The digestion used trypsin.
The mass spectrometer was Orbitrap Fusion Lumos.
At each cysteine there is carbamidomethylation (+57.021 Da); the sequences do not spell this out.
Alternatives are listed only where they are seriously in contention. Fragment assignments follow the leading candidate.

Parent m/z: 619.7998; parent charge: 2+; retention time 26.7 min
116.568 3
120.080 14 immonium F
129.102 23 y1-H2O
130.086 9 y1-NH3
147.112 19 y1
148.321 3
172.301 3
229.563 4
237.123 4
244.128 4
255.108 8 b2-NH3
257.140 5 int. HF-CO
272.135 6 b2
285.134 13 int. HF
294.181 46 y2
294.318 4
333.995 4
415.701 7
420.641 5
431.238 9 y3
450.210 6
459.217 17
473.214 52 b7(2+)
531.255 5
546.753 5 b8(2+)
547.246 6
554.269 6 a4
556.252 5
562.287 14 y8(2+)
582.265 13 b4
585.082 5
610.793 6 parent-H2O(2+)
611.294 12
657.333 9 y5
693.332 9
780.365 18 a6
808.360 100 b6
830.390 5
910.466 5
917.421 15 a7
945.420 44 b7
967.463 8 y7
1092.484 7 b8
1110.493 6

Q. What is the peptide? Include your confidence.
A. DRYFPEHFK
Confidence: 0.99

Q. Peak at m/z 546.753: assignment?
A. You are looking at b8(2+) at m/z 546.753, which corresponds to the first 8 residues (DRYFPEHF), charge 2+.

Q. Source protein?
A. Glutamate dehydrogenase (Fjoh_0709, A5FM17), residues 74 to 82.

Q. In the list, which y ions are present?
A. y1, y2, y3, y5, y7 and y8.